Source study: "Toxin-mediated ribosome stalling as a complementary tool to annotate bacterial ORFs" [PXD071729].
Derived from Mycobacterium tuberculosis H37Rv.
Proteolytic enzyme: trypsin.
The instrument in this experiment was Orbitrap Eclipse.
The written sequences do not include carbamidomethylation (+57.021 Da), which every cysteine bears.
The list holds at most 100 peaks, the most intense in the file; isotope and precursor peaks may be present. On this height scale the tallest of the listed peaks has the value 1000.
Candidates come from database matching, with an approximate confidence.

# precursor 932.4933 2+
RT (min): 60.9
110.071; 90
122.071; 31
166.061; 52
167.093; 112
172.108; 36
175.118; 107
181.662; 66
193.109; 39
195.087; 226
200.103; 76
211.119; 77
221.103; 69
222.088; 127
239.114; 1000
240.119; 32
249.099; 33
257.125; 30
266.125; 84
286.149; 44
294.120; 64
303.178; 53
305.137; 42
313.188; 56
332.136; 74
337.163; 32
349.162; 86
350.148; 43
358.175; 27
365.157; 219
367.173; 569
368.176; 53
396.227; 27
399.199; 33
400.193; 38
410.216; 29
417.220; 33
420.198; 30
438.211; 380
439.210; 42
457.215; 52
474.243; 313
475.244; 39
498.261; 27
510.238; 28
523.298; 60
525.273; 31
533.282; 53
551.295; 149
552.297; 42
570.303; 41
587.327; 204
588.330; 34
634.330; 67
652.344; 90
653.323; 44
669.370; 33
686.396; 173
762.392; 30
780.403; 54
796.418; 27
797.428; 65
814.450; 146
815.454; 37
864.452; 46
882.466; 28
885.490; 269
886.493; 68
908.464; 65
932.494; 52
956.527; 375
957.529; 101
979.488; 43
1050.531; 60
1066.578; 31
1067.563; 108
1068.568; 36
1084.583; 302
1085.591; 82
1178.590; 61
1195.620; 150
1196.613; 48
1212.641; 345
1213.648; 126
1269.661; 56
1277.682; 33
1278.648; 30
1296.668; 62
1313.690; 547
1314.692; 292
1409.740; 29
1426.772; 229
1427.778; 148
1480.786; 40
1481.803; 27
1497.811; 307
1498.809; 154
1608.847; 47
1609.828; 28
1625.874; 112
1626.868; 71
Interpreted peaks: 175.118 is y1+ | 303.178 is y2+ | 417.220 is y3+ | 474.243 is y4+ | 587.327 is y5+ | 686.396 is y6+ | 814.450 is y7+ | 885.490 is y8+ | 956.527 is y9+ | 1084.583 is y10+ | 1212.641 is y11+ | 1313.690 is y12+ | 1426.772 is y13+ | 1497.811 is y14+ | 1625.874 is y15+ | 239.114 is b2+ | 367.173 is b3+ | 438.211 is b4+ | 551.295 is b5+ | 652.344 is b6+ | 780.403 is b7+ | 908.464 is b8+ | 979.488 is b9+ | 1050.531 is b10+ | 1178.590 is b11+ | 286.149 is y2-NH3+ | 400.193 is y3-NH3+ | 457.215 is y4-NH3+ | 570.303 is y5-NH3+ | 669.370 is y6-NH3+ | 797.428 is y7-NH3+ | 1067.563 is y10-NH3+ | 1195.620 is y11-NH3+ | 1296.668 is y12-NH3+ | 1409.740 is y13-NH3+ | 1480.786 is y14-NH3+ | 1608.847 is y15-NH3+ | 221.103 is b2-H2O+ | 349.162 is b3-H2O+ | 350.148 is b3-NH3+ | 420.198 is b4-H2O+ | 533.282 is b5-H2O+ | 634.330 is b6-H2O+ | 762.392 is b7-H2O+ | 211.119 is a2+ | 410.216 is a4+ | 523.298 is a5+ | 932.494 is p++ | 172.108 is int(QA-CO) | 200.103 is int(QA) | 257.125 is int(QQ) | 266.125 is int(HQ) | 313.188 is int(QAL) | 337.163 is int(HQA) | 358.175 is int(TQQ) | 399.199 is int(QQAA) | 110.071 is Imm-H | 240.119 is b2+ M+1 | 368.176 is b3+ M+1 | 439.210 is b4+ M+1 | 475.244 is y4+ M+1 | 552.297 is b5+ M+1 | 588.330 is y5+ M+1 | 815.454 is y7+ M+1 | 886.493 is y8+ M+1 | 957.529 is y9+ M+1 | 1068.568 is y10-NH3+ M+1 | 1085.591 is y10+ M+1 | 1196.613 is y11-NH3+ M+1 | 1213.648 is y11+ M+1 | 1314.692 is y12+ M+1 | 1427.778 is y13+ M+1 | 1498.809 is y14+ M+1 | 1626.868 is y15+ M+1
Peptide: THQALTQQAAQVIGNQR
How sure: confident, 99%
Competing matches: none close
Modified residues: none
Precursor error: +0.5 ppm
Explained intensity: 86%
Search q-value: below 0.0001
Taxon: Mycobacterium tuberculosis
Precursor neutral mass: 1862.972 Da